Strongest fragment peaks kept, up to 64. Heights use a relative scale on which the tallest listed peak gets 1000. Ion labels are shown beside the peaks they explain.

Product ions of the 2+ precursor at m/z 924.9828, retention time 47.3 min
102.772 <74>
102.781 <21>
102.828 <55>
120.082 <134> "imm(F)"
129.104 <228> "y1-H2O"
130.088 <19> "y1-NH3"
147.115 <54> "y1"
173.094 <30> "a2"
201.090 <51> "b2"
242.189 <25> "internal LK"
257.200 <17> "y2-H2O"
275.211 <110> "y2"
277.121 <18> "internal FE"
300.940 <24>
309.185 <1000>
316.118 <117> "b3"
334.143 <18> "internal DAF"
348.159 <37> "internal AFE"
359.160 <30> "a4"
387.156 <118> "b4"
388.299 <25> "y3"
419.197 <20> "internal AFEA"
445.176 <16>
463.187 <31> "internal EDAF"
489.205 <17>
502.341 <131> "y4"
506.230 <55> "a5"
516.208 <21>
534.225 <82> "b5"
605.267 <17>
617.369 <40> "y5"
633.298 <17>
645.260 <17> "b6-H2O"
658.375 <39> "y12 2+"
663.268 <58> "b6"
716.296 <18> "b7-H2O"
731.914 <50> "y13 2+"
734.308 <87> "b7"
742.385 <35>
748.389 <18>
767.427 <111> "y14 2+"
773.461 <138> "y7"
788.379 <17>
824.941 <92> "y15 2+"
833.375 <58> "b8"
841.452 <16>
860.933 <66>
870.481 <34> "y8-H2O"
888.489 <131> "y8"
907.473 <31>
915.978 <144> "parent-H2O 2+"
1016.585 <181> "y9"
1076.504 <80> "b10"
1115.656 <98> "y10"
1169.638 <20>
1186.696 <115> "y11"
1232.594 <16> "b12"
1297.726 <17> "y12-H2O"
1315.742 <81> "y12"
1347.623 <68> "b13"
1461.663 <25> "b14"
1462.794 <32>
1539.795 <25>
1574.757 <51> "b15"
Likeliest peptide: AEDAFEAVKDGVDNLKK
ID confidence: very high, 99%
Next best: -
Molecular formula: C80H129N21O29
Precursor error: +13.3 ppm
Share of listed intensity explained: 67%
Bonds covered: 14 of 16
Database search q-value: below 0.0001
Order taken from the database: A1-E2, G11-V12

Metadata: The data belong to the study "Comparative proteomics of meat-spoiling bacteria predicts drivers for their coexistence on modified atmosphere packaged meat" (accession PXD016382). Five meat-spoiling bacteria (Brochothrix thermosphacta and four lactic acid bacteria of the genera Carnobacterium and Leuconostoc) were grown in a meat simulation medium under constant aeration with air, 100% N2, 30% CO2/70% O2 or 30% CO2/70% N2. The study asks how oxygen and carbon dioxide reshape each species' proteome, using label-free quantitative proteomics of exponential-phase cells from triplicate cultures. The digesting enzyme was trypsin. Acquisition: HCD on Q Exactive HF-X.